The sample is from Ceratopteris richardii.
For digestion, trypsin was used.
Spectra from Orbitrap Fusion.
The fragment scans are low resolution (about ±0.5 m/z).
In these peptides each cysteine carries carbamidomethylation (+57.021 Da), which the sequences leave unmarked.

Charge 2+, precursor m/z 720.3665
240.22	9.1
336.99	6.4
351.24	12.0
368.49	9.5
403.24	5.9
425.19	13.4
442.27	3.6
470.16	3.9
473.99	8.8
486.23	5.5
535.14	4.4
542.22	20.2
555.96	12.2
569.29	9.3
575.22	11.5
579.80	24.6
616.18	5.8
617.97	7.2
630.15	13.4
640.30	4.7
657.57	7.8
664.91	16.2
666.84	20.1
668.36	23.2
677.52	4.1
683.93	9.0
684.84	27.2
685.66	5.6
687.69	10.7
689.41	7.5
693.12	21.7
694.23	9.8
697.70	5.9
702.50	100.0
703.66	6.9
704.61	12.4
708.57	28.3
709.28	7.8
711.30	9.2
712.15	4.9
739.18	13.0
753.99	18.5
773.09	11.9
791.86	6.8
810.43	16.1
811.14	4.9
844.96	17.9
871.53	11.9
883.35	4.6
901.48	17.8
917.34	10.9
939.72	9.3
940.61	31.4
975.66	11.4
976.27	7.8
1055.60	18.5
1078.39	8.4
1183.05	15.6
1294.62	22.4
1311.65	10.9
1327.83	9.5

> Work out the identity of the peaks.
470.16 [y4]; 569.29 [y5 +V]; 668.36 [y6 +V]; 739.18 [y7 +A]; 810.43 [y8 +A]; 939.72 [y9 +E]; 1311.65 [y12 +EQD]; 630.15 [b5]; 351.24 [b6 2+ +A]; 871.53 [b8 +AV]; 1294.62 [y12-NH3]; 240.22 [b2-H2O]; 711.30 [parent-H2O 2+]

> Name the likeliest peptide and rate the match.
KEQDEAAVVSHAR (0.99)